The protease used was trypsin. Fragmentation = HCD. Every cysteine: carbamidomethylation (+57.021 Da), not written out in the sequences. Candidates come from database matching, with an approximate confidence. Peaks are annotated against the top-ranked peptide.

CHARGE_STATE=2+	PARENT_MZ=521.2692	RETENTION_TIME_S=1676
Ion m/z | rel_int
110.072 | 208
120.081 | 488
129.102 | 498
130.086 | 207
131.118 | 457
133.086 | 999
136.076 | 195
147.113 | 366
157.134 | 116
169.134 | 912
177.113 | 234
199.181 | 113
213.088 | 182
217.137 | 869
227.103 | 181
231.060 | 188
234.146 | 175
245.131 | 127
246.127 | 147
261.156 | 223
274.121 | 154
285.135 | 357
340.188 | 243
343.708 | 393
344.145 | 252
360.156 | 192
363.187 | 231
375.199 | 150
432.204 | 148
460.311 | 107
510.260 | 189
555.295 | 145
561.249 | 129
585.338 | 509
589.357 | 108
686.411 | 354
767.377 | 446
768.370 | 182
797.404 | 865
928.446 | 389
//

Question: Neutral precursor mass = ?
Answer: That works out to 1040.524 Da: (m/z − 1.00728) × 2.

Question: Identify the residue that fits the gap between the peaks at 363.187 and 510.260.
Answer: The separation is 147.073, consistent with phenylalanine (F) at residue mass 147.068.

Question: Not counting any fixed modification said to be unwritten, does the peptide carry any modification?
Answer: Modifications to report: none.

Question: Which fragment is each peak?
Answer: [(120.081, "Imm-F"), (129.102, "y1-H2O+"), (130.086, "y1-NH3+"), (147.113, "y1+"), (217.137, "a2+"), (245.131, "b2+"), (363.187, "y3+"), (510.260, "y4+"), (797.404, "y7+"), (928.446, "y8+")]

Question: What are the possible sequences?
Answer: IMSSIFSEK
How sure: almost certain, 99%
Further peaks fit a co-eluting peptide: FHFEETSPELISK (3+), giving y2+ 234.146, b2+ 285.135, b3+ 432.204, y4+ 460.311, b4+ 561.249, y5+ 589.357, y6+ 686.411